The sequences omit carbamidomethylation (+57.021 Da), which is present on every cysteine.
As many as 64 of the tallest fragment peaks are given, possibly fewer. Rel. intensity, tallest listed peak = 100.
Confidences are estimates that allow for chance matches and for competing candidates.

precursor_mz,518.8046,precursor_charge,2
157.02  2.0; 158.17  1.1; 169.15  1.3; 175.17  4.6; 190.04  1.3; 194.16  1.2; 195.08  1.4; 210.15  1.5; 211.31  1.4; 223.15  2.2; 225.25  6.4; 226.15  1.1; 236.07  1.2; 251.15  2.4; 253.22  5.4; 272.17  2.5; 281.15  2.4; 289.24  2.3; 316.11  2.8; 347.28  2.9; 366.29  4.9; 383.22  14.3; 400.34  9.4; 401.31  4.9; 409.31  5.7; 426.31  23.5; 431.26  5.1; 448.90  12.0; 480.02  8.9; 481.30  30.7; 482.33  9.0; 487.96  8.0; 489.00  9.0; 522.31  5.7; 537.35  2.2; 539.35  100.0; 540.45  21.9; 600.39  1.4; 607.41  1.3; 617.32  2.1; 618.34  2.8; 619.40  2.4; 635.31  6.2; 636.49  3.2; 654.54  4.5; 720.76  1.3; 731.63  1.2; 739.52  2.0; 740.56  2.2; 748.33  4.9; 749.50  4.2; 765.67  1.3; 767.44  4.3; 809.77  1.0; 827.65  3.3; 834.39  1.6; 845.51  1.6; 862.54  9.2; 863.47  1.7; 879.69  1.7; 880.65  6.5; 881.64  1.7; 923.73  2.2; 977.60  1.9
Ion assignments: 175.17 [y1], 253.22 [b2-NH3], 272.17 [y2-NH3], 289.24 [y2], 366.29 [b3-NH3], 383.22 [b3], 481.30 [b4-NH3], 482.33 [b4-NH3 isotope], 522.31 [y4-NH3], 539.35 [y4], 540.45 [y4 isotope], 617.32 [b5-H2O], 618.34 [b5-NH3], 635.31 [b5], 654.54 [y5], 748.33 [b6], 767.44 [y6], 862.54 [b7], 880.65 [y7], 881.64 [y7 isotope]
Leading candidate: RLLDHINR
Match confidence: very strong
Molecular formula: C44H77N17O12 | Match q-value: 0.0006 | Source protein: DEAD-box ATP-dependent RNA helicase CshA (cshA, P96614) | Taxon: Bacillus subtilis | Neutral mass: 1035.595 Da | Residues whose order the peaks leave open: none

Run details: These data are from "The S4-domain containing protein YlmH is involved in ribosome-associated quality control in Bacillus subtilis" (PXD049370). The sample material stems from Bacillus subtilis subsp. subtilis str. 168. Conditions of this sample: strain: 168; material: cells; medium: LB; extract: anti-FLAG affinity pull-down, in-gel tryptic digest. The peptides come from proteins digested with trypsin. Mass spectrometer: Q Exactive Plus. Fragment tolerance: 0.5 m/z.